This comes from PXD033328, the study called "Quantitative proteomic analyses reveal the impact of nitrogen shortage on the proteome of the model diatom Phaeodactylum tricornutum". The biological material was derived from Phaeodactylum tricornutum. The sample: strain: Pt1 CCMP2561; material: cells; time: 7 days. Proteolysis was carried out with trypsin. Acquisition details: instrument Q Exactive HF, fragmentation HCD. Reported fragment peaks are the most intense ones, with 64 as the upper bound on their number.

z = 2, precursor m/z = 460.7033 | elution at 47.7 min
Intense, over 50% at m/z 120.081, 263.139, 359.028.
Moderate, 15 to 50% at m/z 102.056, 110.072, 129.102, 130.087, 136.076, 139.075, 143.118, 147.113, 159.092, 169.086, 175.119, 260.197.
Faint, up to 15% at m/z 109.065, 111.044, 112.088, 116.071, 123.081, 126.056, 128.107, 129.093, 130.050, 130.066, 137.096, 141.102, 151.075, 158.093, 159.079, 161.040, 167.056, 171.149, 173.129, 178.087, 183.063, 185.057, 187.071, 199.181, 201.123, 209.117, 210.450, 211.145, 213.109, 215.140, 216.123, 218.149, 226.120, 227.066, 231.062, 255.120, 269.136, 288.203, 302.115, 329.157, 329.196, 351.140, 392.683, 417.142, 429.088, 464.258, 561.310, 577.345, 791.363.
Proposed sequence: (+42.01)-SDDWDLK, probability 95%
Mods: acetylation on the N-terminus; Theoretical neutral mass: 919.3923 Da; Error: -0.3 ppm; Bond coverage: 4 of 6; Protein: UDP-glucose/GDP-mannose dehydrogenase N-terminal domain-containing protein (PTTT1_LOCUS43524, A0A8J9TD25); Organism: Phaeodactylum tricornutum; Neutral mass: 919.392 Da; Residues the ladder does not order: W4-D5
Peak identities:
* 102.06 = a1
* 129.10 = y1-18
* 130.05 = b1
* 130.09 = y1-17
* 147.11 = y1
* 159.09 = Imm-W
* 227.07 = b2-18
* 260.20 = y2
* 561.31 = y4
* 791.36 = y6